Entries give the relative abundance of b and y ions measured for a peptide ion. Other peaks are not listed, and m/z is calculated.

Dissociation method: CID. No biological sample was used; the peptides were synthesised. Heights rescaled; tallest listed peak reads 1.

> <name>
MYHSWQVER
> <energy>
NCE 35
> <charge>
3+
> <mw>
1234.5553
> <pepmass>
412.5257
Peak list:
152.584; 0.01 (y2^2)
175.119; 0.06 (y1)
202.119; 0.03 (y3^2)
260.105; 0.01 (b4^2)
266.148; 0.03 (y4^2)
295.111; 0.02 (b2)
304.162; 0.18 (y2)
353.144; 0.20 (b5^2)
359.188; 0.04 (y5^2)
402.704; 0.04 (y6^2)
403.230; 1.00 (y3)
417.174; 0.01 (b6^2)
432.170; 0.03 (b3)
466.708; 0.05 (b7^2)
471.233; 0.09 (y7^2)
519.202; 0.02 (b4)
531.229; 0.19 (b8^2)
531.289; 0.19 (y4)
552.765; 0.91 (y8^2)
705.281; 0.03 (b5)
717.368; 0.01 (y5)
804.400; 0.04 (y6)
833.340; 0.04 (b6)
932.408; 0.01 (b7)

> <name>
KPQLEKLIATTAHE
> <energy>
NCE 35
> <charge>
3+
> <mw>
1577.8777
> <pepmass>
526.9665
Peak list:
148.060; 0.01 (y1)
226.155; 0.07 (b2)
229.106; 0.02 (y4^2)
234.152; 0.02 (b4^2)
285.119; 0.15 (y2)
315.148; 0.01 (y6^2)
354.214; 0.06 (b3)
356.156; 0.06 (y3)
362.721; 0.06 (b6^2)
371.690; 0.07 (y7^2)
419.263; 0.41 (b7^2)
428.232; 0.08 (y8^2)
457.204; 0.11 (y4)
467.298; 0.22 (b4)
475.805; 0.62 (b8^2)
492.280; 0.08 (y9^2)
511.324; 0.16 (b9^2)
558.252; 0.43 (y5)
561.848; 0.06 (b10^2)
596.340; 0.22 (b5)
612.372; 0.11 (b11^2)
613.343; 0.10 (y11^2)
629.289; 1.00 (y6)
647.890; 0.19 (b12^2)
677.372; 0.09 (y12^2)
716.420; 0.63 (b13^2)
724.435; 0.45 (b6)
725.899; 0.64 (y13^2)
742.373; 0.36 (y7)
837.519; 0.14 (b7)
855.457; 0.08 (y8)
950.603; 0.01 (b8)
983.552; 0.01 (y9)
1021.640; 0.01 (b9)
1112.595; 0.01 (y10)
1122.688; 0.01 (b10)
1225.679; 0.01 (y11)
1294.773; 0.01 (b12)

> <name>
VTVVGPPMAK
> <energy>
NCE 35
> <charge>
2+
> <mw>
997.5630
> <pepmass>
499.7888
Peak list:
147.113; 0.01 (y1)
201.123; 0.12 (b2)
218.150; 0.01 (y2)
272.152; 0.01 (y5^2)
300.192; 0.12 (b3)
349.190; 0.01 (y3)
350.197; 0.01 (y7^2)
399.260; 0.60 (b4)
399.731; 0.60 (y8^2)
446.243; 0.01 (y4)
450.255; 0.04 (y9^2)
456.282; 0.24 (b5)
543.296; 0.54 (y5)
553.334; 0.01 (b6)
600.317; 1.00 (y6)
650.387; 0.04 (b7)
699.386; 0.57 (y7)
781.428; 0.02 (b8)
798.454; 0.44 (y8)
852.465; 0.02 (b9)
899.502; 0.02 (y9)